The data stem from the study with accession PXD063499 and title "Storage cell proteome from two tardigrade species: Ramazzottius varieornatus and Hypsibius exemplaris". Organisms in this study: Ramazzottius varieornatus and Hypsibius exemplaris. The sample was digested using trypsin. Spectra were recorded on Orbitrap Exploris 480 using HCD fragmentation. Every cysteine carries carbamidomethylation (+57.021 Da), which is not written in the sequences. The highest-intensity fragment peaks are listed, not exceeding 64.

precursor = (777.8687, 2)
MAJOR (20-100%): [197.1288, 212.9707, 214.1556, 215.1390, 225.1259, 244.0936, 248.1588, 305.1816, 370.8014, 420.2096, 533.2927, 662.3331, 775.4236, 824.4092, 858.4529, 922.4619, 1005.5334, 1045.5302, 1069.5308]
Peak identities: y2 at 248.16, y3 at 305.18, y4 at 420.21, y5 at 533.29, y6 at 662.33, y7 at 775.42, y8 at 922.46, y9 at 1069.53, y8-CH4SO at 858.45, b2-H2O at 225.13, a2 at 215.14, int DQ at 244.09
Peptide: EIDQFM[+15.9949]IELDGTK
Certainty: 99%
Could also be: none found
Modifications: oxidation on M6; Formula: C67H107N15O25S; Monoisotopic mass: 1553.7283 Da; Precursor error: -3.5 ppm; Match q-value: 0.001; Protein match: Enolase (BV898_06676, A0A1W0WVT0); Location: 89-101; Precursor neutral mass: 1553.723 Da